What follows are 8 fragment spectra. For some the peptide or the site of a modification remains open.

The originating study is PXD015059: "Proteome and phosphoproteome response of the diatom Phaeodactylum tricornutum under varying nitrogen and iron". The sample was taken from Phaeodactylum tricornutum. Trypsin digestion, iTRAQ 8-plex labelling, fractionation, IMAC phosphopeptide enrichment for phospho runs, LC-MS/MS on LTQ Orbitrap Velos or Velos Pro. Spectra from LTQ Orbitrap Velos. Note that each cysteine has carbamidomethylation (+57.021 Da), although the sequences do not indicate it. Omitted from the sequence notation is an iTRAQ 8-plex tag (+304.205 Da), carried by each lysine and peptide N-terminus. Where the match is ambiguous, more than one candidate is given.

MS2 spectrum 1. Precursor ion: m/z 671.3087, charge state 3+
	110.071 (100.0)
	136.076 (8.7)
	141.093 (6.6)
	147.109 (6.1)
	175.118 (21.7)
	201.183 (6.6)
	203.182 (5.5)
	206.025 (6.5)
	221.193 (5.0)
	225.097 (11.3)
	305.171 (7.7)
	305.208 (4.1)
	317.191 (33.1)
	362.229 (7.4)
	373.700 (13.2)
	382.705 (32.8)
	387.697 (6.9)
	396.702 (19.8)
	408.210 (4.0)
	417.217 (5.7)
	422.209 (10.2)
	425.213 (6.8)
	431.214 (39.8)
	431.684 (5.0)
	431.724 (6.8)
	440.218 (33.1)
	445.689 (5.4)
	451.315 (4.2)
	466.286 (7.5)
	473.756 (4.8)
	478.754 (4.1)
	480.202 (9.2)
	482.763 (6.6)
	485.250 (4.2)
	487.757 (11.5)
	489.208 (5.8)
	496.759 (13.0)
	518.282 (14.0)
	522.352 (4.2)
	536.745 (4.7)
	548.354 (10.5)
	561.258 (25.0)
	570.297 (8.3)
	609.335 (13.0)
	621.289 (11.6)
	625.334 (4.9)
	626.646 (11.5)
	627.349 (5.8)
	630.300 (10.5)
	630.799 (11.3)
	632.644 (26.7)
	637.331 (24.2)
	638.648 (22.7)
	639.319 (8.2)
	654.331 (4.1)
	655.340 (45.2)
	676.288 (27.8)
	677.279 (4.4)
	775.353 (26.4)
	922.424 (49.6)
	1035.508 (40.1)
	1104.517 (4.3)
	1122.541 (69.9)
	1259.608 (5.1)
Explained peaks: 175.118 [y1+ +R], 317.191 [y3+ +AA], 561.258 [y5+ +ED], 676.288 [y6+ +D], 775.353 [y7+ +V], 922.424 [y8+ +F], 1035.508 [y9+ +L], 1122.541 [y10+ +S], 1259.608 [y11+ +H], 630.300 [y11++], 362.229 [b1+ +G], 445.689 [b5++], 489.208 [b6++ +S], 1104.517 [y10-H2O+], 621.289 [y11-H2O++], 518.282 [b3-H3PO4+], 655.340 [b4-H3PO4+], 396.702 [b5-H3PO4++], 440.218 [b6-H3PO4++], 480.202 [b6-H2O++], 496.759 [b7-H3PO4++], 536.745 [b7-H2O++], 570.297 [b8-H3PO4++], 638.648 [prec-H3PO4+++], 225.097 [int(HS)], 485.250 [int(HSLF)], 110.071 [immonium H], 305.208 [cleaved tag], 630.799 [y11++ isotope]
Peptide call: GSS(ph)HHSLFVDEDAAR, probability 0.65; or GS(ph)SHHSLFVDEDAAR, probability 0.35
These differ only in where the modification sits.

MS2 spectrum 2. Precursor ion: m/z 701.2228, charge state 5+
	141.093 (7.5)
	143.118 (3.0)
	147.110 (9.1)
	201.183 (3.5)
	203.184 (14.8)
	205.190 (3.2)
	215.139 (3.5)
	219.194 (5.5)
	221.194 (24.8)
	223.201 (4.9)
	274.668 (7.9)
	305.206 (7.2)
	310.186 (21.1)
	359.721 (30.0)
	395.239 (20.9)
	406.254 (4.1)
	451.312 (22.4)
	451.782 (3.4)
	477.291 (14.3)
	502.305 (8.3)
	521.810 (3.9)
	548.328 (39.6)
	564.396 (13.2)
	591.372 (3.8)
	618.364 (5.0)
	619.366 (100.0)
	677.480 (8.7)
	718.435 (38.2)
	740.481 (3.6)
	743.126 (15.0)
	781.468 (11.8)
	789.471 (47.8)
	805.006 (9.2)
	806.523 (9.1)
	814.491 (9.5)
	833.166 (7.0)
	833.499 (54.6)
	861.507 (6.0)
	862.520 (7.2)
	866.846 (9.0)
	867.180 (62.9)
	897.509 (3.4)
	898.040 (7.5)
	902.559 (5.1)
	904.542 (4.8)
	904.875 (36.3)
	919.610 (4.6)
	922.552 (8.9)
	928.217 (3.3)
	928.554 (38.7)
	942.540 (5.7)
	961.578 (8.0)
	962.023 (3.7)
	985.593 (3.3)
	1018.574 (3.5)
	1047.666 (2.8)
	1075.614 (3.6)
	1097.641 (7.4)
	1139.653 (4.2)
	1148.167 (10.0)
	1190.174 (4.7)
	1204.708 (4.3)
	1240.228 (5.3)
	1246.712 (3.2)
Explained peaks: 451.312 [y1+ +K], 564.396 [y2+ +L], 677.480 [y3+ +L], 806.523 [y4+ +E], 919.610 [y5+ +L], 1047.666 [y6+ +Q], 740.481 [y7++ +K], 805.006 [y8++ +E], 862.520 [y9++ +D], 898.040 [y10++ +A], 743.126 [y11+++ +K], 781.468 [y12+++ +D], 814.491 [y13+++ +V], 833.499 [y14+++ +G], 867.180 [y15+++ +T], 904.875 [y16+++ +L], 928.554 [y17+++ +A], 961.578 [y18+++ +V], 406.254 [b1+ +T], 477.291 [b2+ +A], 548.328 [b3+ +A], 619.366 [b4+ +A], 718.435 [b5+ +V], 789.471 [b6+ +A], 902.559 [b7+ +L], 861.507 [b17+++], 985.593 [b8-H2O+], 591.372 [a4+], 215.139 [int(LT)], 305.206 [cleaved tag]
Peptide call: TAAAVALTGVDKADEKQLELLK as its M+1 isotope, probability 0.99
PTMs: only the fixed ones
Monoisotopic mass: 3500.0900 Da

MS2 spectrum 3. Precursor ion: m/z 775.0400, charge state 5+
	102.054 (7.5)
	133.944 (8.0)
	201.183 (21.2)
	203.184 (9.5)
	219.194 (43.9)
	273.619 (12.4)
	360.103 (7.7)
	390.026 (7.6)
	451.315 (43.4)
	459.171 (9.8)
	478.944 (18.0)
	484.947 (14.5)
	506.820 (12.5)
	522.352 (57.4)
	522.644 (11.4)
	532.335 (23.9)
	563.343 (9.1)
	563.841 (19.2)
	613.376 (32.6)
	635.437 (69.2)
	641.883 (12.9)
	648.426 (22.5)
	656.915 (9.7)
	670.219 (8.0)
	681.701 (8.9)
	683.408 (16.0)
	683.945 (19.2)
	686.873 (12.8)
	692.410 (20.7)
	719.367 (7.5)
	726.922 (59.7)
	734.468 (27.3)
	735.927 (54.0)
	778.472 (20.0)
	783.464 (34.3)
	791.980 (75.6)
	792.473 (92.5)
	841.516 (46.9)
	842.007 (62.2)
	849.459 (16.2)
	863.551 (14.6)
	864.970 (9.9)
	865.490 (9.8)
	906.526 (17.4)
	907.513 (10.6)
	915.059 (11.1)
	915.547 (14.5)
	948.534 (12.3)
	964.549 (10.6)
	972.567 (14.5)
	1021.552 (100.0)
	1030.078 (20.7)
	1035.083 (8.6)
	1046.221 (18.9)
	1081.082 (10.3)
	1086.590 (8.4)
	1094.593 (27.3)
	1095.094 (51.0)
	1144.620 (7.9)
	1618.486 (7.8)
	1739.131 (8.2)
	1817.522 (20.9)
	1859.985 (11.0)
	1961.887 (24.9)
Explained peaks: 451.315 [y1+ +K], 522.352 [y2+ +A], 635.437 [y3+ +L], 863.551 [y5+ +EV], 648.426 [y6++ +K], 683.945 [y7++ +A], 734.468 [y8++ +T], 791.980 [y9++ +D], 841.516 [y10++ +V], 915.059 [y11++ +F], 972.567 [y12++ +D], 1030.078 [y13++ +D], 1094.593 [y14++ +E], 506.820 [b4++], 563.841 [b5++ +N], 613.376 [b6++ +V], 641.883 [b7++ +G], 692.410 [b8++ +T], 735.927 [b9++ +S], 792.473 [b10++ +L], 842.007 [b11++ +V], 906.526 [b12++ +E], 1021.552 [b14++ +DD], 1095.094 [b15++ +F], 1144.620 [b16++ +V], 1046.221 [b21+++], 683.408 [b8-H2O++], 726.922 [b9-H2O++], 783.464 [b10-H2O++], 360.103 [int(EDD)], 459.171 [int(VEDD)], 102.054 [immonium E], 915.547 [y11++ isotope]
Peptide call: AKGFNVGTSLVEDDFVDTAKEVLAK as its M+1 isotope, probability 0.99
PTMs: only the fixed ones
Monoisotopic mass: 3869.1861 Da

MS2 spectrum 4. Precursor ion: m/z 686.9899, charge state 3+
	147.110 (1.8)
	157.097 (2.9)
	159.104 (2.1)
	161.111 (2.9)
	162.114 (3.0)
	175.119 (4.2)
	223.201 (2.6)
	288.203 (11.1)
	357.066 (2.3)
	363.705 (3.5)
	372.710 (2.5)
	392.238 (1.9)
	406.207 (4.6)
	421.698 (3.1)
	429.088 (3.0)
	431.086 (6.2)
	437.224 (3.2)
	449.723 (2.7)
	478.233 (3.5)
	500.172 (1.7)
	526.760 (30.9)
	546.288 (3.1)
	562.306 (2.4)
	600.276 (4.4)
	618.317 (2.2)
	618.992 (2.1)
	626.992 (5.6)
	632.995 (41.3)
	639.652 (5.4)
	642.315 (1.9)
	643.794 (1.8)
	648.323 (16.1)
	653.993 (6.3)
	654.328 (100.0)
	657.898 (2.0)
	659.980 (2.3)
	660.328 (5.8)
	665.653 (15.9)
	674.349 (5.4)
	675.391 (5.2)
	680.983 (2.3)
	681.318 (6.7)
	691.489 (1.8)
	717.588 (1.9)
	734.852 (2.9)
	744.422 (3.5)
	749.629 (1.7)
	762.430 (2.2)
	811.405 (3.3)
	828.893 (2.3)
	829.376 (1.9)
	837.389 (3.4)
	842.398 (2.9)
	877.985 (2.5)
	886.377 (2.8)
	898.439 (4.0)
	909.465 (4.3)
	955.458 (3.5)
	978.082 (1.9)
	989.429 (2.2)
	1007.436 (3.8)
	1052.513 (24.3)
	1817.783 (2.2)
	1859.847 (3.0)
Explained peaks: 175.119 [y1+ +R], 288.203 [y2+ +L], 546.288 [y4+ +EE], 674.349 [y5+ +Q], 811.405 [y6+ +H], 406.207 [y6++], 898.439 [y7+ +S], 449.723 [y7++], 955.458 [y8+ +G], 478.233 [y8++], 1052.513 [y9+ +P], 526.760 [y9++], 600.276 [y10++ +M(ox)], 643.794 [y11++ +S], 1007.436 [b6+], 886.377 [b13++], 734.852 [y13-H3PO4++], 675.391 [b4-H3PO4+], 762.430 [b5-H3PO4+], 842.398 [b5-H2O+], 909.465 [b6-H3PO4+], 989.429 [b6-H2O+], 837.389 [b13-H3PO4++], 654.328 [prec-H3PO4+++], 665.653 [prec-CH4SO+++], 680.983 [prec-H2O+++], 681.318 [prec-NH3+++]
Peptide call: STS(ph)LSM(ox)PGSHQEELR, probability 0.75; or ST(ph)SLSM(ox)PGSHQEELR, probability 0.20
These differ only in where the modification sits.

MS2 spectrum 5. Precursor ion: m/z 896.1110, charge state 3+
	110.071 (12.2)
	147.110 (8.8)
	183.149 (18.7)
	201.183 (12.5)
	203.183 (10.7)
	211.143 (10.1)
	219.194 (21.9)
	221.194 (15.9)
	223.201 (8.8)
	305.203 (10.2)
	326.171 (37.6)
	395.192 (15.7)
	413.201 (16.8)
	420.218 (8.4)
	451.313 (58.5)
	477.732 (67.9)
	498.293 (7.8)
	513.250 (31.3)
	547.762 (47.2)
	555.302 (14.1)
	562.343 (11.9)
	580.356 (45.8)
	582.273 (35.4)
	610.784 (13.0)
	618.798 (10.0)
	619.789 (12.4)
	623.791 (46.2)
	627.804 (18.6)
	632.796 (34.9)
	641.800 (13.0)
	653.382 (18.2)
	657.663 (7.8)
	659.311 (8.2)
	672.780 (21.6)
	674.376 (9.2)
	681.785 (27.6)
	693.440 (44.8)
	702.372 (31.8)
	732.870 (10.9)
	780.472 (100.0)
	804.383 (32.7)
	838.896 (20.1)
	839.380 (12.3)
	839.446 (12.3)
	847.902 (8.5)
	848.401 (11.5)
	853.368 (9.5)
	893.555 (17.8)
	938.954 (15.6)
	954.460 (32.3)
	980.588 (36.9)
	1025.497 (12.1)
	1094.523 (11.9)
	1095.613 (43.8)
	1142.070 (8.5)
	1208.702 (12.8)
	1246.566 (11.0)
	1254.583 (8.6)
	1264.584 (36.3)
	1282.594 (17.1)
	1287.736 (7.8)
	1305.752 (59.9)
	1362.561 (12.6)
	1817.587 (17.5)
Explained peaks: none
Peptide call: not identified

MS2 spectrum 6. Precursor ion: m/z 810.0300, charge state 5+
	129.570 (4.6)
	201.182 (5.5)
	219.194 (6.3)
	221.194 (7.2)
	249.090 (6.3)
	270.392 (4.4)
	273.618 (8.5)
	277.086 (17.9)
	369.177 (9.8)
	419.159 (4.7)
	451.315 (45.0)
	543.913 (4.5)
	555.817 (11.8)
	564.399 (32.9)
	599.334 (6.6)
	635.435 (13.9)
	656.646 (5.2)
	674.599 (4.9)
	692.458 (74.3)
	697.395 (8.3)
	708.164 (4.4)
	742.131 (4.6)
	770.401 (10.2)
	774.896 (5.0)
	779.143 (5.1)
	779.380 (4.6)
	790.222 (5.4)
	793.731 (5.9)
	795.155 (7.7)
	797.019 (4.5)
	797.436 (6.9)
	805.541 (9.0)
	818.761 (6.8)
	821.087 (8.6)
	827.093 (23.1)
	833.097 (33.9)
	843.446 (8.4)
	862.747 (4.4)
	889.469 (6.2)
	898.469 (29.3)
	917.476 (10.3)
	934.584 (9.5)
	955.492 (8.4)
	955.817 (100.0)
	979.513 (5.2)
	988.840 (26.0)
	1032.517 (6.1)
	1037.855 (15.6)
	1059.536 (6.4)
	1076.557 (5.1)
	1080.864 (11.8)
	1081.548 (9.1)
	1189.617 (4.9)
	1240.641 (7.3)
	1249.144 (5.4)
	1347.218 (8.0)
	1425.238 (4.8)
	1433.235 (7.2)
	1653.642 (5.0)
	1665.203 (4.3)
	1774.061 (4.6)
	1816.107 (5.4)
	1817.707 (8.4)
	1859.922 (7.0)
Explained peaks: 451.315 [y1+ +K], 564.399 [y2+ +I], 635.435 [y3+ +A], 692.458 [y4+ +G], 805.541 [y5+ +L], 934.584 [y6+ +E], 555.817 [b5++], 599.334 [b6++ +S], 697.395 [b8++ +PV], 843.446 [b10++ +EY], 770.401 [b16+++], 1249.144 [b18++ +ST], 833.097 [b18+++], 898.469 [b20+++ +PV], 917.476 [b21+++ +G], 1433.235 [b22++ +D], 955.817 [b22+++], 988.840 [b23+++ +V], 1037.855 [b24+++ +M(ox)], 1080.864 [b25+++ +E], 1189.617 [b17-H2O++], 797.019 [prec-CH4SO^5], 249.090 [int(M(ox)E-CO)], 277.086 [int(M(ox)E)], 369.177 [int(PVGD)], 419.159 [int(GDVM(ox))]
Peptide call: NSGKDSPVEYINTHGTSTPVGDVM(ox)ELGAIK as its M+1 isotope, probability 0.90; or NSGKDSPVEYIN(deam)THGTSTPVGDVM(ox)ELGAIK, probability 0.05
The extra dalton could be deamidation or an isotope peak.
PTMs: oxidation on M24
Monoisotopic mass: 4044.1242 Da

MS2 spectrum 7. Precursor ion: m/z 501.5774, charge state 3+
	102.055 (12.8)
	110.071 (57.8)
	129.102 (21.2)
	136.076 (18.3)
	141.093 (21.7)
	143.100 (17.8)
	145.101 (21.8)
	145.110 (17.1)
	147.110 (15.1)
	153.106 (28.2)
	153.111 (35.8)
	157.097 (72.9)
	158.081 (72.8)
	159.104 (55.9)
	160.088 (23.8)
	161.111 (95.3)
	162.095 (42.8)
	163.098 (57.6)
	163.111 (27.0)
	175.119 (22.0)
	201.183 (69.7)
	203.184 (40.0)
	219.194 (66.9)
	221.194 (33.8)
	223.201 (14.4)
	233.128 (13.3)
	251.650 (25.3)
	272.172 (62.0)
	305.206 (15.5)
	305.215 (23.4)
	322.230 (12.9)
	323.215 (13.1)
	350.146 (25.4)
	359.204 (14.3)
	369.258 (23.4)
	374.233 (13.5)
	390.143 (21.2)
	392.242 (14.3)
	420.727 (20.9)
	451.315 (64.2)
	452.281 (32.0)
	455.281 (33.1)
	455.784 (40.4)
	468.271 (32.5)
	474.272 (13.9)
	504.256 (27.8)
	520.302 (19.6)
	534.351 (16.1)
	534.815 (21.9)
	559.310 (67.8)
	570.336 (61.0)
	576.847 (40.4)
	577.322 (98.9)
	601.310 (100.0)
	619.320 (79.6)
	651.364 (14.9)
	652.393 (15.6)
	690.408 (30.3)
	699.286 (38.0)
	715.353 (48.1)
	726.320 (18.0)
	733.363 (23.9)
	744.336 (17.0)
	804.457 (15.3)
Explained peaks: 175.119 [y1+ +R], 272.172 [y2+ +P], 699.286 [y5+ +PYS(ph)], 350.146 [y5++], 392.242 [b1+ +S], 520.302 [b2+ +Q], 577.322 [b3+ +G], 690.408 [b4+ +L], 804.457 [b5+ +N], 504.256 [y4-H3PO4+], 601.310 [y5-H3PO4+], 715.353 [y6-H3PO4+], 559.310 [b3-H2O+], 136.076 [immonium Y], 305.215 [cleaved tag]
Peptide call: SQGLNPYS(ph)PR, probability 0.99
PTMs: phosphorylation on S8
Monoisotopic mass: 1501.7233 Da
Precursor mass error: -8.6 ppm

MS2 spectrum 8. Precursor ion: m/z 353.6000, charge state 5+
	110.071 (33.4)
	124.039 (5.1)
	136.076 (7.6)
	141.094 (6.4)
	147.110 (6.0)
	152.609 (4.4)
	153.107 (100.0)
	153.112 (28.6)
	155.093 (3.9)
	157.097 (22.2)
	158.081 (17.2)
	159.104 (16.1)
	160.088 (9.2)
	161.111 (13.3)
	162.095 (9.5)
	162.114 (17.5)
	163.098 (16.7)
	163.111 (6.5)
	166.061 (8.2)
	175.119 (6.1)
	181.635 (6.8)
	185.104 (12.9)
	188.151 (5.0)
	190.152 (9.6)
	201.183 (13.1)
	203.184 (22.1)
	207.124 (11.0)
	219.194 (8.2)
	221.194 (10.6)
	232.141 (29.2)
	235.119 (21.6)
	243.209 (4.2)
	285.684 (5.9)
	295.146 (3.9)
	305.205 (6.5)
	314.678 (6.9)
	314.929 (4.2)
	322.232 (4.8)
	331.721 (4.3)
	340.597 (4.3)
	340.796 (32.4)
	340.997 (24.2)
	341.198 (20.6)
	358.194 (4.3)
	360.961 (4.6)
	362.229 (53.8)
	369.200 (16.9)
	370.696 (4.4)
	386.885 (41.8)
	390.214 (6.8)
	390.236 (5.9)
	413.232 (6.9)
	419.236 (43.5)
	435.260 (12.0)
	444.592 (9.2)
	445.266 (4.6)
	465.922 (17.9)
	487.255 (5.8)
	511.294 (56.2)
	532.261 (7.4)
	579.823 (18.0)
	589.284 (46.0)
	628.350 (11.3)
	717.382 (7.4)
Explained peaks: 175.119 [y1+ +R], 232.141 [y2+ +G], 369.200 [y3+ +H], 185.104 [y3++], 532.261 [y4+ +Y], 589.284 [y5+ +G], 295.146 [y5++], 511.294 [y6++ +K], 341.198 [y6+++], 579.823 [y7++ +H], 386.885 [y7+++], 628.350 [y8++ +P], 419.236 [y8+++], 362.229 [b1+ +G], 465.922 [b7+++], 445.266 [b2-CH4SO+], 340.796 [prec-CH4SO^5], 207.124 [int(PH-CO)], 235.119 [int(PH)], 110.071 [immonium H], 136.076 [immonium Y], 340.997 [prec-CH4SO^5 isotope]
Peptide call: GM(ox)PHKGYHGR, probability 0.85; or GMP(ox)HKGYHGR, probability 0.10
These differ only in where the modification sits.
PTMs: oxidation on M2
Monoisotopic mass: 1762.9511 Da
Precursor mass error: +7.1 ppm